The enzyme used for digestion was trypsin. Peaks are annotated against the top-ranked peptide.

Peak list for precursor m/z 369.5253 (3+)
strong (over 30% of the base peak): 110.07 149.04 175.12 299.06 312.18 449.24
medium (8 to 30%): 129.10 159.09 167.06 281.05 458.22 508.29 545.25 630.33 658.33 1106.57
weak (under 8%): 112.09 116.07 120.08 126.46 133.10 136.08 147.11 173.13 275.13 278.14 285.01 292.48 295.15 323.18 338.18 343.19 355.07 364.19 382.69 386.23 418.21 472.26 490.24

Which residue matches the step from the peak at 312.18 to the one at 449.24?
The peaks are 137.06 apart, matching histidine (H) with residue mass 137.06.

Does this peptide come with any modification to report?
No, none.

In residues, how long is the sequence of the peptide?
8 residues in total.

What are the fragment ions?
[(175.12, "y1"), (312.18, "y2"), (449.24, "y3"), (382.69, "y6 2+"), (343.19, "b2"), (458.22, "b3"), (545.25, "b4"), (658.33, "b5"), (295.15, "y2-NH3"), (630.33, "a5"), (1106.57, "prec"), (338.18, "SLH internal"), (472.26, "RDSL internal"), (110.07, "imm. H"), (112.09, "imm. R-NH3"), (159.09, "imm. W")]

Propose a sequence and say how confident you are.
WRDSLHHR (confidence 99%)

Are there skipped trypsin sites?
1 missed: after R2.